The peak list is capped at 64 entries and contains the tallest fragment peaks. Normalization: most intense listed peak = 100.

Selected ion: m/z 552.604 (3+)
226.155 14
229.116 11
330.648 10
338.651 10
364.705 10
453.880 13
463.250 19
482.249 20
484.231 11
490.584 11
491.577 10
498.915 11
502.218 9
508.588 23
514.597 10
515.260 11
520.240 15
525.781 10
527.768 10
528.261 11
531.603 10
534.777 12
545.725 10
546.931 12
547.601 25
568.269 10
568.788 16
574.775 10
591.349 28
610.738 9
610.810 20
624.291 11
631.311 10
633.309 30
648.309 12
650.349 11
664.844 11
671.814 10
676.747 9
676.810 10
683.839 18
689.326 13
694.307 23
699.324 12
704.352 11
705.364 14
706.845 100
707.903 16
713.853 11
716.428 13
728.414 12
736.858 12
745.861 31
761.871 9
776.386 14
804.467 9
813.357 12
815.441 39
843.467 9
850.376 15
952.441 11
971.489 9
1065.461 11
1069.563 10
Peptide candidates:
1. DKFESSFSHKPSLF, 99%
Chemical formula: C77H110N18O23
Explained intensity: 40%
Bonds covered: 10 of 13
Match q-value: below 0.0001
Taxon: Homo sapiens
Precursor neutral mass: 1654.790 Da
Specificity: one end was not made by the enzyme
Order not fixed by the main ion series: D1-K2, P11-S12
Assigned peaks: 463.250 = y4 | 591.349 = y5 | 728.414 = y6 | 364.705 = y6^2 | 815.441 = y7 | 568.788 = y10^2 | 633.309 = y11^2 | 706.845 = y12^2 | 520.240 = b4 | 694.307 = b6 | 1065.461 = b9 | 689.326 = b12^2 | 745.861 = b13^2 | 338.651 = b6-H2O^2 | 736.858 = b13-H2O^2 | 546.931 = precursor-NH3^3

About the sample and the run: Taxon: Homo sapiens. Sample conditions: material: esophagogastric junction tissue. Proteins were proteolysed with trypsin. The experiment used autoflex as its mass spectrometer.